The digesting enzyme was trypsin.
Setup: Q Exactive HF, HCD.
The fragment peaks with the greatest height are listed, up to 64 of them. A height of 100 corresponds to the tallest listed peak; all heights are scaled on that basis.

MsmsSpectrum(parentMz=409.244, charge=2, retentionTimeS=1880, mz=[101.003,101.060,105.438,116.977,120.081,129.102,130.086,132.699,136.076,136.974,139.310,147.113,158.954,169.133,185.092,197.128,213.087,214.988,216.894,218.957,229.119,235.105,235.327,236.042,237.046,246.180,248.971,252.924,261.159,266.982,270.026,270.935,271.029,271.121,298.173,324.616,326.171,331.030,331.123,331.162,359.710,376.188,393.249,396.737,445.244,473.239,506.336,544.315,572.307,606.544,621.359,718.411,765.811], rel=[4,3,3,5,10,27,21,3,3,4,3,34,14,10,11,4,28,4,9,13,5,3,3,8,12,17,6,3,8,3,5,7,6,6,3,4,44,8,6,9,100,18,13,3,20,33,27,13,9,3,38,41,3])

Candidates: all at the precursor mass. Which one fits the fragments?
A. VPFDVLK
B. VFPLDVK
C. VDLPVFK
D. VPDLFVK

The answer is D, VPDLFVK. Number of matched b and y ions: 5 for A, 5 for B, 4 for C and 9 for D.

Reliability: confident
Ions assigned: 120.081 is imm F, 129.102 is y1-H2O, 130.086 is y1-NH3, 147.113 is y1, 169.133 is a2, 185.092 is internal PD-CO, 197.128 is b2, 213.087 is internal PD, 229.119 is internal DL, 246.180 is y2, 261.159 is internal LF, 326.171 is internal PDL, 359.710 is y6 2+, 376.188 is internal DLF, 393.249 is y3, 473.239 is internal PDLF, 506.336 is y4, 544.315 is a5, 572.307 is b5, 621.359 is y5, 718.411 is y6